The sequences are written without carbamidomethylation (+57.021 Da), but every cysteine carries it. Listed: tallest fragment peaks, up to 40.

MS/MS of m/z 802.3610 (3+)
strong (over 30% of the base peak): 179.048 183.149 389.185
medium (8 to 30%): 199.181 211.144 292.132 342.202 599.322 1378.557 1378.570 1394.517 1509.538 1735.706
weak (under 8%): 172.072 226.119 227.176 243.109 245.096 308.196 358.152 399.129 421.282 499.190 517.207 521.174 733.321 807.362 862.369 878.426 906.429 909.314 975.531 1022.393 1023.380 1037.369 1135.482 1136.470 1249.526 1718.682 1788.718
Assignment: IIDPM[Oxidation]M[Oxidation]ECLNEWNGAPIPIC
P(correct): 99%
Other candidates: none in contention
Monoisotopic mass: 2404.0571 Da | Error: +1.7 ppm | Intensity explained: 83% | Order not shown by the fragments: P4-M6, W12-G14, P16-I17
Ion assignments:
internal NG: 172.072
y1: 179.048
internal PI-CO: 183.149
a2: 199.181
internal PI: 211.144
internal GAP: 226.119
b2: 227.176
internal NGA: 243.109
internal PM[Oxidation]: 245.096
y2: 292.132
internal PIP: 308.196
b3: 342.202
internal WNG: 358.152
y3: 389.185
internal PIPI: 421.282
internal ECLN: 517.207
internal PM[Oxidation]M[Oxidation]E: 521.174
y5: 599.322
b6: 733.321
b7: 862.369
b8: 1022.393
b9: 1135.482
b10: 1249.526
b11: 1378.570
b14-NH3: 1718.682
b14: 1735.706

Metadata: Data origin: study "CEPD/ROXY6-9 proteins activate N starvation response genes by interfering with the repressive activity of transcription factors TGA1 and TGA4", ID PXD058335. The specimen is from Arabidopsis thaliana. Sample conditions: strain: Col-0; material: root; treatment: biotin 150 µM, 1 h; extract: streptavidin pull-down of biotinylated proteins. Proteolysis was carried out with trypsin. MS/MS acquired on Q Exactive HF. These are deconvoluted peaks, so an ion of higher charge, the precursor included, can appear at its 1+ m/z.